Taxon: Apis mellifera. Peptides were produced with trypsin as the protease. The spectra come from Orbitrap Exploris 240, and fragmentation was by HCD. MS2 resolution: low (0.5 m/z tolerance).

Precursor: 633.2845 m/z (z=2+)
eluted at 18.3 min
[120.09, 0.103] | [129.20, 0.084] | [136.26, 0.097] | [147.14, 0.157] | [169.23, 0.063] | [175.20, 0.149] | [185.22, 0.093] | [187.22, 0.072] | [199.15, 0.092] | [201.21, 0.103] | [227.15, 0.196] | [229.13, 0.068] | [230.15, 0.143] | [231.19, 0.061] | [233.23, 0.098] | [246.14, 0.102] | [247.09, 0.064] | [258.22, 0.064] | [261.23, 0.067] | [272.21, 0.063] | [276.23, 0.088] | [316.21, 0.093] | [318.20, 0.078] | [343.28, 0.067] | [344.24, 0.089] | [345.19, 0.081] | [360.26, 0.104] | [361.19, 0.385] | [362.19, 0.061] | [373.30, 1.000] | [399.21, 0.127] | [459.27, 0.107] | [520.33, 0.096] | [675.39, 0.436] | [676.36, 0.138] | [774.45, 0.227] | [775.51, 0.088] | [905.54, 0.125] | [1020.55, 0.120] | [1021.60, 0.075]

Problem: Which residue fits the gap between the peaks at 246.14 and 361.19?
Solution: The separation is 115.05, consistent with aspartate (D) at residue mass 115.03.

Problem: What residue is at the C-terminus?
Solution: The residue is arginine (R).

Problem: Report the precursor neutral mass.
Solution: 1264.554 Da, i.e. (m/z − 1.00728) × 2.

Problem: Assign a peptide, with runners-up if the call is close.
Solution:
  MNDMVSEVANR (prob. 0.99)

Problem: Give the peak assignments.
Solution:
175.20: y1
360.26: y3
459.27: y4
675.39: y6
774.45: y7
905.54: y8
1020.55: y9
246.14: b2
361.19: b3
272.21: y2-NH3
229.13: b2-NH3
344.24: b3-NH3
362.19: b3 M+1
676.36: y6 M+1
775.51: y7 M+1
1021.60: y9 M+1

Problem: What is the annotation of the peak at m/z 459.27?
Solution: The peak at m/z 459.27 is y4: the last 4 residues (VANR), charge 1+.